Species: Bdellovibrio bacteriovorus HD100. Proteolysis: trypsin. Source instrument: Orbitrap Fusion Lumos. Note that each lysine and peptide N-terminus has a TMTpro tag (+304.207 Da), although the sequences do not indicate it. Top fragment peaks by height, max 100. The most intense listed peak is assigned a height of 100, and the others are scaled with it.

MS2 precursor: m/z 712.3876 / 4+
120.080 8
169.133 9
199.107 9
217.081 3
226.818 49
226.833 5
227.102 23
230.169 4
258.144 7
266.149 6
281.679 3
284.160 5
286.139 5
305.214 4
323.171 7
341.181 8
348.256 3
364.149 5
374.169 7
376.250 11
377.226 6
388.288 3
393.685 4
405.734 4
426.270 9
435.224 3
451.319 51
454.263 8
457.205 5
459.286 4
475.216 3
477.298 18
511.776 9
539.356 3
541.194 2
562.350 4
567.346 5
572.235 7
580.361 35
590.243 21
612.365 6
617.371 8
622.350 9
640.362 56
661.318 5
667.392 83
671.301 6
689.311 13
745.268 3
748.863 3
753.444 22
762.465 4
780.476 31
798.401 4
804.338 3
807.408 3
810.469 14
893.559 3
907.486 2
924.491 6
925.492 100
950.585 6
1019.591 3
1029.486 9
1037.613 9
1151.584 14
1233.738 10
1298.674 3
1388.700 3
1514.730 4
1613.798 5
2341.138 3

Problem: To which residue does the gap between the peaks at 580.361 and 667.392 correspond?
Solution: The observed gap, 87.031, agrees with the residue mass of serine (S), 87.032.

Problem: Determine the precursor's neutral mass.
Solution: That works out to 2845.521 Da: (m/z − 1.00728) × 4.

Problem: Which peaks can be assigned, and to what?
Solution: 451.319: y1, 580.361: y2, 667.392: y3, 780.476: y4, 893.559: y5, 950.585: y6, 1037.613: y7, 1233.738: y9, 617.371: y9^2, 376.250: b1, 477.298: b2, 640.362: b3, 753.444: b4, 810.469: b5, 925.492: b6, 1151.584: b8, 1514.730: b11, 1613.798: b12, 562.350: y2-H2O, 281.679: y2-H2O^2, 762.465: y4-H2O, 459.286: b2-H2O, 622.350: b3-H2O, 907.486: b6-H2O, 348.256: a1, 612.365: a3, 199.107: PE-CO internal, 217.081: TD internal, 227.102: PE internal, 258.144: SGL internal, 266.149: PVS-H2O internal, 284.160: PVS internal, 286.139: LGD internal, 341.181: PVSG internal, 364.149: FTD internal, 374.169: PEF internal, 435.224: TYLG internal, 454.263: PVSGL internal, 475.216: PEFT internal, 567.346: PVSGLL internal, 590.243: PEFTD internal, 689.311: PEFTDV internal, 120.080: imm F, 305.214: tag ion

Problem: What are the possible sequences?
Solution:
1. ATYLGDPEFTDVPVSGLLSEK, 0.99